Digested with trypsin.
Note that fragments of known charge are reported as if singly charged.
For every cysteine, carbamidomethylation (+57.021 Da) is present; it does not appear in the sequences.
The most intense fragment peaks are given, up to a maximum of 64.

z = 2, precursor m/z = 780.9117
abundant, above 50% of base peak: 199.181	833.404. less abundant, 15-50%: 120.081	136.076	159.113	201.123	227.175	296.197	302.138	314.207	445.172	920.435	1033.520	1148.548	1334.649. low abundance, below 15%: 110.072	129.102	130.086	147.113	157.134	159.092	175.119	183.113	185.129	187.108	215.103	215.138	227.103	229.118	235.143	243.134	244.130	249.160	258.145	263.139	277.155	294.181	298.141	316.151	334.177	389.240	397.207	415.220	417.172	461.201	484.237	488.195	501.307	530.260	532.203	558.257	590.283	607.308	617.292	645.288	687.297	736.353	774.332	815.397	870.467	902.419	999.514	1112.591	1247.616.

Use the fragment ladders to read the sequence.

The neutral mass of the precursor (m/z 780.9117, 2+) is 1559.809 Da.

y ions: C-terminus first, starting mass water plus a proton (19.018):
y1 147.113: +128.095 = K
y3 389.240: +242.127 = perhaps E + L/I, or K + N (order unknown)
y? 607.308: +218.068 = perhaps A + M(+15.99), or M + S (order unknown)
y? 736.353: +129.045 = E
y? 833.404: +97.051 = P
y? 920.435: +87.031 = S
y? 1033.520: +113.085 = L/I
y? 1148.548: +115.028 = D
y? 1247.616: +99.068 = V
y? 1334.649: +87.033 = S
Final y -> MH+: 226.17 = perhaps L/I + L/I

b series (read from the N-terminus; start 1.007, a proton):
b2 227.175: +226.168 = perhaps L/I + L/I
b3 314.207: +87.032 = S

So far the sequence reads <gap 226.168>SVDLSPE<gap 218.068><gap 242.127>K, with masses in place of the unread parts. L = Leu or Ile.

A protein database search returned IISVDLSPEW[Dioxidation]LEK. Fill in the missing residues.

Gap 226.168 -> II (226.168)
Gap 218.068 -> W[Dioxidation] (218.069)
Gap 242.127 -> LE (242.127)
Total: 1559.808 Da calculated, 1559.809 Da from the precursor.

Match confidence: highly likely
Marked peaks:
147.113 → y1
389.240 → y3
607.308 → y4
736.353 → y5
833.404 → y6
920.435 → y7
1033.520 → y8
1148.548 → y9
1247.616 → y10
1334.649 → y11
227.175 → b2
314.207 → b3
129.102 → y1-H2O
130.086 → y1-NH3
258.145 → y2-H2O
590.283 → y4-NH3
815.397 → y6-H2O
902.419 → y7-H2O
296.197 → b3-H2O
199.181 → a2
159.113 → int SV-CO
183.113 → int IS-H2O
187.108 → int SV
201.123 → int IS
215.103 → int VD
215.138 → int LE-CO
227.103 → int PE
229.118 → int DL
243.134 → int LE
298.141 → int DLS-H2O
316.151 → int DLS
415.220 → int ISVD
445.172 → int PEW[Dioxidation]
461.201 → int EW[Dioxidation]L
532.203 → int SPEW[Dioxidation]
558.257 → int PEW[Dioxidation]L
687.297 → int PEW[Dioxidation]LE
159.092 → imm. W